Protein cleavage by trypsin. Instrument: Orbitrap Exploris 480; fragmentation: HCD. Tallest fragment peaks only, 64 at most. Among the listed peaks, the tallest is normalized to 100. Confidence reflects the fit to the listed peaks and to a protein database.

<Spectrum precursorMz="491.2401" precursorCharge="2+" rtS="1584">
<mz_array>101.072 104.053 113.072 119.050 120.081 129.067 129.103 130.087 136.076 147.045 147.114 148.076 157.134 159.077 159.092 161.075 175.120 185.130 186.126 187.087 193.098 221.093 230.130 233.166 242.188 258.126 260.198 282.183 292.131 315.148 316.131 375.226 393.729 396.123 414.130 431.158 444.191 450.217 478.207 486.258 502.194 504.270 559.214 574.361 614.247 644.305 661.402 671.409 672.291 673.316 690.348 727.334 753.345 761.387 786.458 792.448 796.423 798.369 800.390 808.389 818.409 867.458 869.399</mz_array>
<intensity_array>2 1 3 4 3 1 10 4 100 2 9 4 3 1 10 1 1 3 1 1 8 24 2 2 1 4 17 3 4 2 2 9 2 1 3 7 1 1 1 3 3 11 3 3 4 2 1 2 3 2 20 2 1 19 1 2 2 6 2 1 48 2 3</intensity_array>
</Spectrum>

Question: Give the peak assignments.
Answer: y1+ = 147.114; y2+ = 260.198; y3+ = 375.226; y4+ = 504.270; y5+ = 690.348; y6+ = 761.387; y7+ = 818.409; b2+ = 221.093; b3+ = 292.131; b4+ = 478.207; y1-H2O+ = 129.103; y1-NH3+ = 130.087; y2-H2O+ = 242.188; y4-H2O+ = 486.258; y5-NH3+ = 673.316; y7-H2O+ = 800.390; a2+ = 193.098; a4+ = 450.217; int GA-CO = 101.072; int GA = 129.067; int AW-CO = 230.130; int AW = 258.126; int GAW = 315.148; int WE = 316.131; int WED = 431.158; int GAWE = 444.191; int AWED = 502.194; immonium Y = 136.076; immonium W = 159.092

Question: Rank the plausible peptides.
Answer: YGAWEDLK
Reliability: high, 99%